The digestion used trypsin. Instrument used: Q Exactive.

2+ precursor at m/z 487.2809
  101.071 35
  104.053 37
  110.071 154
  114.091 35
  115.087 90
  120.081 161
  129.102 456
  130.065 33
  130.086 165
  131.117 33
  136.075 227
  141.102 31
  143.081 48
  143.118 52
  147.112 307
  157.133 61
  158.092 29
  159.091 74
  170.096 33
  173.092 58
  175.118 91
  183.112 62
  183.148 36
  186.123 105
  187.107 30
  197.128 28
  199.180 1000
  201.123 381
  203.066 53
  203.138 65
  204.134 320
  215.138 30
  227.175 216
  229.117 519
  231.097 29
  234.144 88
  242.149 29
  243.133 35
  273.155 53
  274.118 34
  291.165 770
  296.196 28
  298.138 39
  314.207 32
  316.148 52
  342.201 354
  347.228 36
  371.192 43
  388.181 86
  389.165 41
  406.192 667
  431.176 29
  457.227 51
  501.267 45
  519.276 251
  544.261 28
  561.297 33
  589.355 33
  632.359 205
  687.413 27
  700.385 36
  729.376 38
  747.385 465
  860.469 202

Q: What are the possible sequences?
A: ILDLIDSGK
Match confidence: high, 99%

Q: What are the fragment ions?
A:
ion	m/z
a2	199.180
y3	291.165
y4	406.192
internal-LD	229.117
y7	747.385
y1-H2O	129.102
internal-LD-CO	201.123
b3	342.201
y2	204.134
y1	147.112
y5	519.276
b2	227.175
y6	632.359
y8	860.469
y1-NH3	130.086
y2-H2O	186.123
y4-H2O	388.181
y3-H2O	273.155
internal-DS	203.066
internal-IDS	316.148
internal-DLID	457.227
y5-H2O	501.267
y4-NH3	389.165
internal-IDS-H2O	298.138
y7-H2O	729.376
a3	314.207
y2-NH3	187.107

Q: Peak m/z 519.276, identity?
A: m/z 519.276 corresponds to y5, i.e. the last 5 residues (IDSGK), charge 1+.

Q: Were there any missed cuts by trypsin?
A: None present.